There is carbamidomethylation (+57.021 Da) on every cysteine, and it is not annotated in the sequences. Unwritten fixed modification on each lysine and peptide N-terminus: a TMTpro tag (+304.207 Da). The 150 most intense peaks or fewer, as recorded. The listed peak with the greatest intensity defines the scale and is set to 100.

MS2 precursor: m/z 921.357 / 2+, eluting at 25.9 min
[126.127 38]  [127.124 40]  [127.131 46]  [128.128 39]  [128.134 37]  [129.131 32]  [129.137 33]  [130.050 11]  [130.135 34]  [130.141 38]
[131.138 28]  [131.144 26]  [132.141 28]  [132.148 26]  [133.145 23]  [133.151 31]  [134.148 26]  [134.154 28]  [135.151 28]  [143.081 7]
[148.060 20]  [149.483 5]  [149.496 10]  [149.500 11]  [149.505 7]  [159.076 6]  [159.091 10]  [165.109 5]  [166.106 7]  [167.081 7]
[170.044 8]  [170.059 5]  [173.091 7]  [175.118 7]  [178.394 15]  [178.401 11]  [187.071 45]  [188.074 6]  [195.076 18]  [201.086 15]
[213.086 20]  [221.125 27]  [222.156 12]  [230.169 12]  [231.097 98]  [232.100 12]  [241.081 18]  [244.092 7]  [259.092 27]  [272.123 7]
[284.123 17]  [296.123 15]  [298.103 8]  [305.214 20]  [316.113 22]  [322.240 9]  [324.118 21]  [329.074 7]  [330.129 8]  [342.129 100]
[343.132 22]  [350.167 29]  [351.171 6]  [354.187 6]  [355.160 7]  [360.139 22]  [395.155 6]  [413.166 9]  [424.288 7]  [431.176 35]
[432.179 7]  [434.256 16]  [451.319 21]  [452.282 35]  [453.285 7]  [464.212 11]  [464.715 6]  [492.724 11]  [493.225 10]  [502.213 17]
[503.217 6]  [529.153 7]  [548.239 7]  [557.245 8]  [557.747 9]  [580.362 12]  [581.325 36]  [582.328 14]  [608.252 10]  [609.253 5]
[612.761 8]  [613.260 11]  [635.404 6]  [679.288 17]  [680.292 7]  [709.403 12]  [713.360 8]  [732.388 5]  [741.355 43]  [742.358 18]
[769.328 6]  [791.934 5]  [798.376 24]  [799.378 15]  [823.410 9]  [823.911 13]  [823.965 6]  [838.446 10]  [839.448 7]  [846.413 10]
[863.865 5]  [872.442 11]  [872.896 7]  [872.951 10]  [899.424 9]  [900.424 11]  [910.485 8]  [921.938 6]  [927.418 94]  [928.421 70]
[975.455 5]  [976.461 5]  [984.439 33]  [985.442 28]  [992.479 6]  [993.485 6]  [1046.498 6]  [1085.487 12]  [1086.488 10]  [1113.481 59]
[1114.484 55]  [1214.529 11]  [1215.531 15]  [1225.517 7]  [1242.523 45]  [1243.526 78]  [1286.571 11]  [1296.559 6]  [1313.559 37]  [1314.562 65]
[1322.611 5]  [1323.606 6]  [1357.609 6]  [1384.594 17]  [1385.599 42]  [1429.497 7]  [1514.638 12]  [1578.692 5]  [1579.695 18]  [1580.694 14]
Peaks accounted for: 148.060 y_1, 329.074 y_2, 529.153 y_4, 452.282 b_1, 581.325 b_2, 741.355 b_3, 798.376 b_4, 927.418 b_5, 984.439 b_6, 1113.481 b_7, 1242.523 b_8, 1313.559 b_9, 1384.594 b_10, 130.050 y_1-H2O, 231.097 y_2-H3PO4, 360.139 y_3-H3PO4, 431.176 y_4-H3PO4, 502.213 y_5-H3PO4, 424.288 a_1, 713.360 a_3, 899.424 a_5, 1085.487 a_7, 1214.529 a_8, 244.092 internal-GEG, 272.123 internal-EAA, 298.103 internal-EGE-H2O, 316.113 internal-EGE, 330.129 internal-EEA, 305.214 whole tag, 126.127 tag reporter, 127.124 tag reporter, 127.131 tag reporter, 128.128 tag reporter, 128.134 tag reporter, 129.131 tag reporter, 129.137 tag reporter, 130.135 tag reporter, 130.141 tag reporter, 131.138 tag reporter, 131.144 tag reporter, 132.141 tag reporter, 132.148 tag reporter, 133.145 tag reporter, 133.151 tag reporter, 134.148 tag reporter, 134.154 tag reporter, 135.151 tag reporter, 232.100 y_2-H3PO4 M+1, 432.179 y_4-H3PO4 M+1, 453.285 b_1 M+1, 503.217 y_5-H3PO4 M+1, 582.328 b_2 M+1, 742.358 b_3 M+1, 799.378 b_4 M+1, 928.421 b_5 M+1, 985.442 b_6 M+1, 1086.488 a_7 M+1, 1114.484 b_7 M+1, 1215.531 a_8 M+1
Best candidate: FECGEGEEAAET[Phospho]E
P(correct): 0.99
Other contenders: n/a
Elemental formula: C66[13C]7H110N15[15N]2O34PS; Intensity explained: 57%; Backbone bonds with an ion: 12 of 12

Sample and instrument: Species of origin: Homo sapiens. Recorded for this sample: extract: phosphopeptide enrichment (Fe-NTA). The digestion used trypsin. Recorded with HCD fragmentation (instrument: Orbitrap Fusion Lumos).